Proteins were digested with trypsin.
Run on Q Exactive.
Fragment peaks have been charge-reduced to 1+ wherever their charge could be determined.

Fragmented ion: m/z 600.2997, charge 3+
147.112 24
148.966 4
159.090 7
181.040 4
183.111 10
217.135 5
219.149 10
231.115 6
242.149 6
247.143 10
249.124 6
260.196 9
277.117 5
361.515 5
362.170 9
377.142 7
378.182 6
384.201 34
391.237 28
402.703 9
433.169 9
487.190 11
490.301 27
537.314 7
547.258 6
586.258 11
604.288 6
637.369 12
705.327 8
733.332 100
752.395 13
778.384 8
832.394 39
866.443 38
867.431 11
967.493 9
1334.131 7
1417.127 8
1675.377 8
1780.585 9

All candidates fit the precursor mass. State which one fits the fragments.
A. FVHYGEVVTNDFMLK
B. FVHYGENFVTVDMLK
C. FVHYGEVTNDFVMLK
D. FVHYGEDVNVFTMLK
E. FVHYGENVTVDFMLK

It is C, FVHYGEVTNDFVMLK.

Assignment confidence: 0.99
Ions assigned: 147.112 is y1 | 219.149 is a2 | 231.115 is int(VM) | 247.143 is b2 | 260.196 is y2 | 362.170 is int(DFV) | 377.142 is int(NDF) | 378.182 is int(FVM) | 384.201 is b3 | 391.237 is y3 | 487.190 is int(HYGE) | 490.301 is y4 | 547.258 is b4 | 604.288 is b5 | 637.369 is y5 | 705.327 is a6 | 733.332 is b6 | 752.395 is y6 | 832.394 is b7 | 866.443 is y7 | 967.493 is y8